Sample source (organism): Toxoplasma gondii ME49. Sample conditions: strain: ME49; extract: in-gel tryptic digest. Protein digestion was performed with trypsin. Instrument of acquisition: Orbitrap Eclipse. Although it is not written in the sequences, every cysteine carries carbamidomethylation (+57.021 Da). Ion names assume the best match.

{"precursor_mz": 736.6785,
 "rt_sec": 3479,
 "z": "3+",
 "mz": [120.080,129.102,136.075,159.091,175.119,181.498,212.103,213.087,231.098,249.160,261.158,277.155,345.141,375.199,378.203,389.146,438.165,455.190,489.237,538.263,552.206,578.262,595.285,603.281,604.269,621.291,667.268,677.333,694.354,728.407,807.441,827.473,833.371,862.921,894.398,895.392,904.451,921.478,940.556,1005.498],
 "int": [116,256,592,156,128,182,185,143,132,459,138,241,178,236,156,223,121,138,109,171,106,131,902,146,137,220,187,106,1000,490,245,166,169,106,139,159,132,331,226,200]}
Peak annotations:
mz,ion
261.158,y2 +NK
375.199,y3 +N
538.263,y4 +Y
595.285,y5 +G
694.354,y6 +V
807.441,y7 +I
921.478,y8 +N
277.155,b2 +YL
378.203,b3 +T
621.291,b5 +EN
833.371,b7 +PD
129.102,y1-H2O
578.262,y5-NH3
677.333,y6-NH3
904.451,y8-NH3
489.237,b4-H2O
603.281,b5-H2O
604.269,b5-NH3
249.160,a2
212.103,int. NP
213.087,int. PD
231.098,int. TE
345.141,int. TEN
455.190,int. PNNE
667.268,int. PDPNNE
136.075,Imm-Y
Top hit: YLTENPDPNNENIVGYNNK [99%]
Modified residues: none
Theoretical neutral mass: 2207.0131 Da
Share of listed intensity explained: 73%
Bond coverage: 11 of 18
From protein: Pre-mRNA processing splicing factor PRP8 (PRP8, A0A125YYU2)
Location: 1315-1333
Protein's organism: Toxoplasma gondii
Neutral mass: 2207.014 Da
Stretches of unproven order: Y1-L2, E4-N5, P6-D7, P8-E11, N18-K19